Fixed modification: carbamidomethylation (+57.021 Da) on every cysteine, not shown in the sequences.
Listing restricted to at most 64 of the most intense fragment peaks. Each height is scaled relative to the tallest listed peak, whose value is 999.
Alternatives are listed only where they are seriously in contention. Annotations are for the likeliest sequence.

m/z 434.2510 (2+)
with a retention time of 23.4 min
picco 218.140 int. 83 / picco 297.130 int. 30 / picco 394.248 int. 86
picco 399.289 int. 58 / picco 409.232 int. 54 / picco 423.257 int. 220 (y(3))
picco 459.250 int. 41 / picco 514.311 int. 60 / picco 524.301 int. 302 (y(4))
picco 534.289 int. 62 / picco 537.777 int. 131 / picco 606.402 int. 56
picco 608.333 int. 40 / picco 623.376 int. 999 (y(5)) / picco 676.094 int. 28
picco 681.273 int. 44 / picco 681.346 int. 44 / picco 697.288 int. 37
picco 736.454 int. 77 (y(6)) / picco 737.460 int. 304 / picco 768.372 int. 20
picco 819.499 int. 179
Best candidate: MLVTIYK - 98%
Modified residues: none | Monoisotopic mass: 866.4936 Da | Precursor error: -7.0 ppm | Bond coverage: 4 of 6 | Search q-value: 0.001 | Precursor neutral mass: 866.487 Da | Order not shown by the fragments: I5-K7

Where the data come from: Taxon: Nicotiana benthamiana. Recorded for this sample: material: leaf; treatment: TurboID-EYFP-p14 (bait); extract: streptavidin enrichment of biotinylated proteins; dose: 200 µM biotin; time: 40 h post-infiltration plus 6 h biotin; method: timsTOF Pro 2, DDA. Digestion enzyme: trypsin.